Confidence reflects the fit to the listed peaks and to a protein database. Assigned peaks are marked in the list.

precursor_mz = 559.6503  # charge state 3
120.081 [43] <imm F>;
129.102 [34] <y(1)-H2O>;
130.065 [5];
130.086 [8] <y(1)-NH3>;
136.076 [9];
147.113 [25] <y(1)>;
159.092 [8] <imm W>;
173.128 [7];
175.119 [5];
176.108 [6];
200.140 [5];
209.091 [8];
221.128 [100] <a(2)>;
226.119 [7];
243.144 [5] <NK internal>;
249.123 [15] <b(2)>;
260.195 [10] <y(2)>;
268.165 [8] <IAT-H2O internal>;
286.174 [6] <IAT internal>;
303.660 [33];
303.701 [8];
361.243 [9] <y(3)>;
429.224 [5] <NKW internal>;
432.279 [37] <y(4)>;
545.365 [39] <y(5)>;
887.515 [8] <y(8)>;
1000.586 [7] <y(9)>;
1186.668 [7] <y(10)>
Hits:
1. TFNKWLDNLIATIK [0.99]
Modifications: none; Theoretical neutral mass: 1675.9297 Da; Bonds covered: 9 of 13; Protein's organism: Streptococcus mutans

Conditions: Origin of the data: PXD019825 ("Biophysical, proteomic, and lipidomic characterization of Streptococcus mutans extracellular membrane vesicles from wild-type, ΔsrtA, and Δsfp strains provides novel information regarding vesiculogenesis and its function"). The biological source of the sample is Streptococcus mutans serotype C. The protease here was trypsin. Instrument = Q Exactive HF.